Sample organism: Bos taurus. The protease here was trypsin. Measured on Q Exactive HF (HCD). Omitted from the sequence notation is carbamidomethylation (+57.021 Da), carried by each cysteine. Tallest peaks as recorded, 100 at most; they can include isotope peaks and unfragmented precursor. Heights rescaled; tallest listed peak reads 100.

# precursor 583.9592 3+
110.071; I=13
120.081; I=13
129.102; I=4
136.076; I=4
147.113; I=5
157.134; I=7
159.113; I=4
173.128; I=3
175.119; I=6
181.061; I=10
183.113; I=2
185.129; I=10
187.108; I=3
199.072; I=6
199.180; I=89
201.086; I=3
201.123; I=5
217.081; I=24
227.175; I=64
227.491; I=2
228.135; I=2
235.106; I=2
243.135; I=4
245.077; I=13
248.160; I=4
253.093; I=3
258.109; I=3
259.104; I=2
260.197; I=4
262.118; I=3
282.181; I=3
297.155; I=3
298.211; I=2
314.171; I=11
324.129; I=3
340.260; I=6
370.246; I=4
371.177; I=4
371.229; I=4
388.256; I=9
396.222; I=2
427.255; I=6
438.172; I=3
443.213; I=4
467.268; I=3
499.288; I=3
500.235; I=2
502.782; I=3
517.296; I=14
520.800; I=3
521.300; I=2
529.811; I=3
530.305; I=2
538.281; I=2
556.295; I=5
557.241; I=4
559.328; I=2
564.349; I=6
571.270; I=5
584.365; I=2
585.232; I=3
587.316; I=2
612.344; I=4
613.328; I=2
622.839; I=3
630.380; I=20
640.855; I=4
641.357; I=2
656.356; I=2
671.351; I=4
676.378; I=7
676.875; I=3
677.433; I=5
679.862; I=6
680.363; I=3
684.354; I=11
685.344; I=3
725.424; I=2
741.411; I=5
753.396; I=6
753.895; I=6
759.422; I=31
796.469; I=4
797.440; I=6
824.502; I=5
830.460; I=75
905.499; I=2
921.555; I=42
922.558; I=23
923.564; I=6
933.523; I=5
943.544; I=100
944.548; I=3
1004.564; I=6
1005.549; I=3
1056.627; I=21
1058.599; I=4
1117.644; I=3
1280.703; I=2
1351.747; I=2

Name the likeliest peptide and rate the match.
  DEFNADHPFIYIIR (prob. 99%)

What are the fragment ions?
110.071 immonium H, 120.081 immonium F, 136.076 immonium Y, 175.119 y1+, 217.081 a2+, 245.077 b2+, 529.811 y8++, 564.349 y4+, 622.839 y10++, 671.351 y11-NH3++, 677.433 y5+, 679.862 y11++, 680.363 y11++ isotope, 753.396 y12++, 753.895 y12++ isotope, 824.502 y6+, 921.555 y7+, 922.558 y7+ isotope, 923.564 y7+ 2nd isotope

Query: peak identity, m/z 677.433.
The ion observed at m/z 677.433 is y5+. It represents the last 5 residues (IYIIR), charge 1+.